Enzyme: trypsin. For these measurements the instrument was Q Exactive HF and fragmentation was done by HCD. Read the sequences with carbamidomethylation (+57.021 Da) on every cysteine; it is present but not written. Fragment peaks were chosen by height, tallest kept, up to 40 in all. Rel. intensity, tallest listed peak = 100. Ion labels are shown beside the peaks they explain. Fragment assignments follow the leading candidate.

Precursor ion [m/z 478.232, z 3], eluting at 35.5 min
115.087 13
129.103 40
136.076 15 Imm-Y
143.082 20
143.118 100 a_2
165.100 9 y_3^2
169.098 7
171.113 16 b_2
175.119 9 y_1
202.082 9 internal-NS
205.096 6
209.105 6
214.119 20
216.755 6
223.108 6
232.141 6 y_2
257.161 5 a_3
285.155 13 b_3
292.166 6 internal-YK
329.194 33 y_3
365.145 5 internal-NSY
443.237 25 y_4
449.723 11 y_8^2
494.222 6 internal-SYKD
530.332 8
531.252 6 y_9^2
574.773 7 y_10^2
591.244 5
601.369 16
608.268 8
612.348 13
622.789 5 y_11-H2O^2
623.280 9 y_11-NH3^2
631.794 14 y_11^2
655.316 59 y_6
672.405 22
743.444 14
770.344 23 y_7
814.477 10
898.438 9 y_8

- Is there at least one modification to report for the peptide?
  None to report.

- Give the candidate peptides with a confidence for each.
  GLNSYKDPDNPGR (99%)
Probable second peptide in the scan: AAAAAAALQAK (2+, m/z 478.78): b_2 143.082, b_3 214.119, y_5 530.332, y_6 601.369, y_7 672.405, y_8 743.444, y_9 814.477